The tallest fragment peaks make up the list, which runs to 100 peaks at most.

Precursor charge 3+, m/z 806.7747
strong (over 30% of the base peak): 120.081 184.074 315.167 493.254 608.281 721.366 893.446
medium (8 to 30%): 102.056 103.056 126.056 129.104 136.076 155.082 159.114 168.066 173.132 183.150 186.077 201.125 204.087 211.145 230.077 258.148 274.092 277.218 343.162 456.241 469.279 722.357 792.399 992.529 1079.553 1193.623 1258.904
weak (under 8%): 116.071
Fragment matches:
y(5)	493.254
y(6) +N(+0.98)	608.281
y(7) +L	721.366
y(8) +A	792.399
y(9) +T	893.446
y(10) +V	992.529
y(11) +S	1079.553
b(3) +GGD	230.077
b(4) +I	343.162
b(5) +I	456.241
a(4)	315.167
internal GP	155.082
internal PL-CO	183.150
internal SL	201.125
internal PL	211.145
internal IGS	258.148
imm(F)	120.081
Putative peptide: GGDIIGSLVGPLFLSVTALN(+0.98)GFGGR
How sure: 90%
Modified residues: deamidation on N20; Chemical formula: C110H176N28O33; Monoisotopic mass: 2417.2955 Da; Matched intensity: 61%; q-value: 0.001

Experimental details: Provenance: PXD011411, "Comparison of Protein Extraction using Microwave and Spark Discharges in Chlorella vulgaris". This sample is of Chlorella vulgaris origin. Enzymatic digestion was performed using trypsin. Recorded with HCD fragmentation (instrument: Q Exactive).